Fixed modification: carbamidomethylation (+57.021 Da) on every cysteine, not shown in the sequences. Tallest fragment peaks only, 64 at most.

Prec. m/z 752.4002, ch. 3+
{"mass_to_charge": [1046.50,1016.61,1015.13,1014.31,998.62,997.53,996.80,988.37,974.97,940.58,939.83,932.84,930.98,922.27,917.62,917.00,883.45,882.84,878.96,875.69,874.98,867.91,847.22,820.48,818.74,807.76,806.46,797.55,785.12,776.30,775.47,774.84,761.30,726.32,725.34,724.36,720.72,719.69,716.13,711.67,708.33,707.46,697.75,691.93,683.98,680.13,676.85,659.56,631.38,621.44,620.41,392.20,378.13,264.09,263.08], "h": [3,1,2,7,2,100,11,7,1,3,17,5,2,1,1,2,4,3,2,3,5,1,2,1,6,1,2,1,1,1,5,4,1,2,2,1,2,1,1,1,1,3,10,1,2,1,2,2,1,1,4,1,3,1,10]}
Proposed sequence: DLYVELSKKYPIVSIEDPF, probability 99%
Modified residues: none; Calculated monoisotopic mass: 2254.1773 Da; Precursor error: +0.7 ppm; Explained intensity: 60%; Bond coverage: 6 of 18; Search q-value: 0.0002; From protein: Enolase 1-1 (eno101, P40370); Protein positions: 280-298; Taxon: Schizosaccharomyces pombe; Stretches of unproven order: D1-L2, V4-V13, S14-E16
Annotation:
ion	m/z
y2 +PF	263.08
y3 +D	378.13
y6 +SIE	707.46
y16 2+	932.84
y17 2+ +Y	1014.31
b16 2+	939.83
b17 2+ +D	997.53
b18 3+ +P	697.75
y6 isotope	708.33

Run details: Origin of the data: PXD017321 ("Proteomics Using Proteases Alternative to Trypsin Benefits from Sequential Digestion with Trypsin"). In terms of species, the sample is from Schizosaccharomyces pombe OY26. Sample conditions: strain: oy26; material: whole cell lysate; extract: in-gel digest with AspN. Protein cleavage by Asp-N. MS/MS on LTQ Orbitrap Elite, fragmentation by CID. Low-resolution MS/MS; allow 0.5 m/z on fragment masses.